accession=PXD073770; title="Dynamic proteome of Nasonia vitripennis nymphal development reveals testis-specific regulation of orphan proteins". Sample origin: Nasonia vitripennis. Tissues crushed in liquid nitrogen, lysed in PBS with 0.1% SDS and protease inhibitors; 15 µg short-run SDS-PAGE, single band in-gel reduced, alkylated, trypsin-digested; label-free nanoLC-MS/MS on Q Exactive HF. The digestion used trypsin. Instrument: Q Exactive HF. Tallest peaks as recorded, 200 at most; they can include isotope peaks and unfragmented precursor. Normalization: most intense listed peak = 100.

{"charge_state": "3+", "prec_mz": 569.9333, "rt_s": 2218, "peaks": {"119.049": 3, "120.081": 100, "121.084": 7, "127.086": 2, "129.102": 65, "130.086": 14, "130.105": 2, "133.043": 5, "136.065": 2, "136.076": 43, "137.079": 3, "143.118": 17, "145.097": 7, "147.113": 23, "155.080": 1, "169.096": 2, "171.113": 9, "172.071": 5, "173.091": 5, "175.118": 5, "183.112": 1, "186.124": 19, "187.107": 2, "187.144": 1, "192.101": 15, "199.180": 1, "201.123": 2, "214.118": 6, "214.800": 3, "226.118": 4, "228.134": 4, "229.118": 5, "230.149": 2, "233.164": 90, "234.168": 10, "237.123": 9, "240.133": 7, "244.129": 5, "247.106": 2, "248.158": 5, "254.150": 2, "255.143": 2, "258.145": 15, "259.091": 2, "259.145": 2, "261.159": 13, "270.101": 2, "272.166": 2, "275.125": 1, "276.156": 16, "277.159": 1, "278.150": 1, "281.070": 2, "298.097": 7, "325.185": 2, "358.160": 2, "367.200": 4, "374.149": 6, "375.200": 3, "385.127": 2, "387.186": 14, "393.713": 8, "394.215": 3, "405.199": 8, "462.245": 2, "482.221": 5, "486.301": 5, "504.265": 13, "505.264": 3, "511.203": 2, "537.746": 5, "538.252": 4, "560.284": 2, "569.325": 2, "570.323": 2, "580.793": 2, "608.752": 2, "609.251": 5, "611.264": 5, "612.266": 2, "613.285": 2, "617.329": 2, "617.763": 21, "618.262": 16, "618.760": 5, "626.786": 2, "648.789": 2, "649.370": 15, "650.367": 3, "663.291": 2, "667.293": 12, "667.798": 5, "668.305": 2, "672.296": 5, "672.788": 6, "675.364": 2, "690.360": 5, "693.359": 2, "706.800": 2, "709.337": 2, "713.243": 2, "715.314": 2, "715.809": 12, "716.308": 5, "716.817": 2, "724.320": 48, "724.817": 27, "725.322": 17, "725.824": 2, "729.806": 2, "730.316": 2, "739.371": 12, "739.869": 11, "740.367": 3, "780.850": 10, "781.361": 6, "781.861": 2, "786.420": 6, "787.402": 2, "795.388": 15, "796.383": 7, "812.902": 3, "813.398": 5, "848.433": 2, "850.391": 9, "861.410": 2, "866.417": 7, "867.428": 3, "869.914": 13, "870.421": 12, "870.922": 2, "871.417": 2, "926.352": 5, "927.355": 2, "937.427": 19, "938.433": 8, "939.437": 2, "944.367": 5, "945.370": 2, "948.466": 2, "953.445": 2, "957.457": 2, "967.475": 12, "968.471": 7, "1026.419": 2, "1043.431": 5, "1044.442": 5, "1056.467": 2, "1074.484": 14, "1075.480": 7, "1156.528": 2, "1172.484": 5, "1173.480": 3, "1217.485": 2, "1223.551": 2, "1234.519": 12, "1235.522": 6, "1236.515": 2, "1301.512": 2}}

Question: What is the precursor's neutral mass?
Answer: 1706.778 Da, found by subtracting 1.00728 from the m/z and multiplying the difference by 3.

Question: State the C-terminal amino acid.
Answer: That is lysine (K).

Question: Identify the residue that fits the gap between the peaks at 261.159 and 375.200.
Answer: The spacing comes out at 114.041. That corresponds to asparagine (N), residue mass 114.043.

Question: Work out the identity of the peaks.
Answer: 147.113: y1 +K, 276.156: y2 +E, 405.199: y3 +E, 504.265: y4 +V, 690.360: y6 +SV, 850.391: y7 +C[Carbamidomethyl], 937.427: y8 +S, 1074.484: y9 +H, 537.746: y9(2+), 1234.519: y10 +C[Carbamidomethyl], 617.763: y10(2+), 667.293: y11(2+) +V, 724.320: y12(2+) +N, 780.850: y13(2+) +I, 261.159: b2 +FI, 375.200: b3 +N, 129.102: y1-18, 130.086: y1-17, 258.145: y2-18, 387.186: y3-18, 1056.467: y9-18, 1217.485: y10-17, 608.752: y10-18(2+), 609.251: y10-17(2+), 715.314: y12-18(2+), 715.809: y12-17(2+), 233.164: a2, 169.096: int(SV-18), 186.124: int(NV-28), 187.107: int(SV), 201.123: int(VE-28), 214.118: int(NV), 228.134: int(IN), 229.118: int(VE), 259.091: int(EE), 270.101: int(C[Carbamidomethyl]H-28), 298.097: int(C[Carbamidomethyl]H), 358.160: int(VEE), 374.149: int(NVC[Carbamidomethyl]), 385.127: int(C[Carbamidomethyl]HS), 511.203: int(NVC[Carbamidomethyl]H), 120.081: imm F, 133.043: imm C(cam), 121.084: imm F iso1, 130.105: y1-18 iso1, 234.168: a2 iso1, 277.159: y2 iso1, 505.264: y4 iso1, 538.252: y9(2+) iso1, 618.262: y10(2+) iso1, 618.760: y10(2+) iso2, 667.798: y11(2+) iso1, 668.305: y11(2+) iso2, 716.308: y12-17(2+) iso1, 724.817: y12(2+) iso1, 725.322: y12(2+) iso2, 725.824: y12(2+) iso3, 938.433: y8 iso1, 939.437: y8 iso2, 1075.480: y9 iso1, 1235.522: y10 iso1, 1236.515: y10 iso2

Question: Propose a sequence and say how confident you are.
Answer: FINVC[Carbamidomethyl]HSC[Carbamidomethyl]SVVEEK
Posterior probability: 99%

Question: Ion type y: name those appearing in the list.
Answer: y1, y2, y3, y4, y6, y7, y8, y9, y10, y11, y12 and y13.

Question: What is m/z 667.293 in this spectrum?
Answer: The ion at m/z 667.293 is y11(2+), corresponding to the last 11 residues (VCHSCSVVEEK), charge 2+.

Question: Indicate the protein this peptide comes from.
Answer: Uncharacterized protein (A0A7M7LKT4), residues 641 to 654 (other genes whose proteins hold it: 1).

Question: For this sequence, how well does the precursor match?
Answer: A theoretical m/z of 569.9325 puts the error at +1.4 ppm.